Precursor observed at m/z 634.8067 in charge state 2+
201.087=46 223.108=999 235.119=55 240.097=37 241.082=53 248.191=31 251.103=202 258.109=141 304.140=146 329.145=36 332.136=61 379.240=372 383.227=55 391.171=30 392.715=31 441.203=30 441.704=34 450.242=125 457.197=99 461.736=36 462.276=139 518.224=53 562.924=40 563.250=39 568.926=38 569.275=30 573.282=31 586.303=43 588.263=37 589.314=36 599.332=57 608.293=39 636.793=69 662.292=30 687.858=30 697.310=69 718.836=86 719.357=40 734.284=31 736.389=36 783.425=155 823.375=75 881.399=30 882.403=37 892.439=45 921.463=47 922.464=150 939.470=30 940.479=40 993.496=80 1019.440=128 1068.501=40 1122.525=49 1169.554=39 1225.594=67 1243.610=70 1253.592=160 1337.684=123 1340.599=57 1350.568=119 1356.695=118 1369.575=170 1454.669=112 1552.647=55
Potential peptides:
1) K(+4)QNDVFGEAEQ (low, 45%)
2) something unlisted (low, 55%)
Assigned peaks:
y2-H2O+ 258.109
y3-H2O+ 329.145
b8++ 461.736
b5+ 589.314
b6-NH3+ 719.357
b6+ 736.389
b8+ 922.464
b9+ 993.496
b10+ 1122.525

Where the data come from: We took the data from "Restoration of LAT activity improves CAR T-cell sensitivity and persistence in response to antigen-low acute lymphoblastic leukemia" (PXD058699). Sample: Homo sapiens. Digestion was done with trypsin. What were the spectra measured on? Q Exactive HF-X. Processing: isotope clusters collapsed and converted to charge 1; other peaks left as measured.